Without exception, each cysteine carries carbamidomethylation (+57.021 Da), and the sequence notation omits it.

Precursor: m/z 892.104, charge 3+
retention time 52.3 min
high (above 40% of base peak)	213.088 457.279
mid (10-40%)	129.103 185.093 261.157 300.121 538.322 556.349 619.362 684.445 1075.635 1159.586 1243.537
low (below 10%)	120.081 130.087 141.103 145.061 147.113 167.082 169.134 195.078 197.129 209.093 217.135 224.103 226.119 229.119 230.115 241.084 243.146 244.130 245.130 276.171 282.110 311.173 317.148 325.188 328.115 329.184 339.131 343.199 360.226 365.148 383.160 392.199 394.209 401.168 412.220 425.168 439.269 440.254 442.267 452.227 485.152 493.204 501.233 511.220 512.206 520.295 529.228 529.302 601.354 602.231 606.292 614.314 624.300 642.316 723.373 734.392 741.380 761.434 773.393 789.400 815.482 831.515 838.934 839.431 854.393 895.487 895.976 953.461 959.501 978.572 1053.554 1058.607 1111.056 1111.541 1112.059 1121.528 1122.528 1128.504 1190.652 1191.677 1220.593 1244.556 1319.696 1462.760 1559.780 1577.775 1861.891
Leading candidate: GSPDPDSTGALVEEEDPFFKVPVNK - almost certain
PTMs: none; Formula: C119H180N28O42; Calculated monoisotopic mass: 2673.2810 Da; Intensity explained: 77%; Protein's organism: Homo sapiens
Assignments:
imm. F: 120.081
y1-H2O: 129.103
y1-NH3: 130.087
b2: 145.061
y1: 147.113
internal SP-H2O: 167.082
internal VP-CO: 169.134
internal SP: 185.093
internal VP: 197.129
internal PD: 213.088
internal PF-CO: 217.135
b3-H2O: 224.103
internal VE: 229.119
internal TGA: 230.115
y2-H2O: 243.146
y2-NH3: 244.130
internal PF: 245.130
y2: 261.157
internal FK: 276.171
internal SPD-H2O: 282.110
internal SPD: 300.121
internal PVN: 311.173
internal STGA: 317.148
internal DPD: 328.115
b4-H2O: 339.131
y3-NH3: 343.199
y3: 360.226
internal PFF: 392.199
internal PDST: 401.168
internal PDPD: 425.168
y4-H2O: 439.269
y4-NH3: 440.254
y4: 457.279
internal PFFK: 520.295
internal PDSTGA: 529.228
y9++: 538.322
y5: 556.349
internal PFFKV: 619.362
y6: 684.445
y13++: 789.400
y7: 831.515
y14++: 838.934
y14++ isotope: 839.431
y15++: 895.487
y17++: 959.501
y8: 978.572
y19++: 1053.554
y9-NH3: 1058.607
y9: 1075.635
y20++: 1111.056
y21++: 1159.586
y10: 1190.652
y11: 1319.696
y13-H2O: 1559.780
y13: 1577.775

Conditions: Sample: Homo sapiens. Ions fragmented via HCD.